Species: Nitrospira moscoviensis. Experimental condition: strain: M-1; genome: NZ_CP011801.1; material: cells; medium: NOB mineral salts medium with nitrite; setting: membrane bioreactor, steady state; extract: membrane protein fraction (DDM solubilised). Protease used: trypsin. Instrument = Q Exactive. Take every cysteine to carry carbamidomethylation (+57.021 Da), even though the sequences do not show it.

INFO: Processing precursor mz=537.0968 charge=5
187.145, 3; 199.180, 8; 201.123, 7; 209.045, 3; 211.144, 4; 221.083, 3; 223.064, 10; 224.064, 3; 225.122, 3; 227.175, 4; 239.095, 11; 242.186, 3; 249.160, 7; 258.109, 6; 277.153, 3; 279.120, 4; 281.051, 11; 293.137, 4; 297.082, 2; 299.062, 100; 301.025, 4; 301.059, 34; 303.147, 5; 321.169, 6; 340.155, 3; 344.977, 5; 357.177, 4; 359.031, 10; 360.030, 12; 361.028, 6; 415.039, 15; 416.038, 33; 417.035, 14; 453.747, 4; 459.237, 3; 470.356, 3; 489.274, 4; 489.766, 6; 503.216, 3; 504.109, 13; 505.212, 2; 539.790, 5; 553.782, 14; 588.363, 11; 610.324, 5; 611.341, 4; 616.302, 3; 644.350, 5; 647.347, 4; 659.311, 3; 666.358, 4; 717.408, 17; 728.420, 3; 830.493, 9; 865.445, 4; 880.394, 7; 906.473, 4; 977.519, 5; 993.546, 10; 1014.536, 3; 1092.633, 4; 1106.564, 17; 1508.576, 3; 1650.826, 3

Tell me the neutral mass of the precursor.
Neutral mass: 2680.448 Da; formula: (m/z − 1.00728) × 5.

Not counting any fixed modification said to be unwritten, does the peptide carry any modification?
Modifications to report: none.

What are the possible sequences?
ILGHREEAAELLQEVYLEVWRK, 99%

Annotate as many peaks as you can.
mz,ion
588.363,y4
717.408,y5
830.493,y6
993.546,y7
1092.633,y8
611.341,y9^2
227.175,b2
906.473,b8
453.747,b8^2
977.519,b9
1106.564,b10
553.782,b10^2
610.324,b11^2
666.358,y10-H2O^2
199.180,a2
357.177,internal-QEV

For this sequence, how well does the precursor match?
The mass error is +5.2 ppm, as the calculated m/z is 537.0940.

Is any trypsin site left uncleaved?
2: after R5 and R21.

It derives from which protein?
Putative RNA polymerase sigma factor, sigma-24-like protein (NITMOv2_2457, A0A0K2GD37), residues 46 to 67.

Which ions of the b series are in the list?
b2, b8, b9, b10 and b11.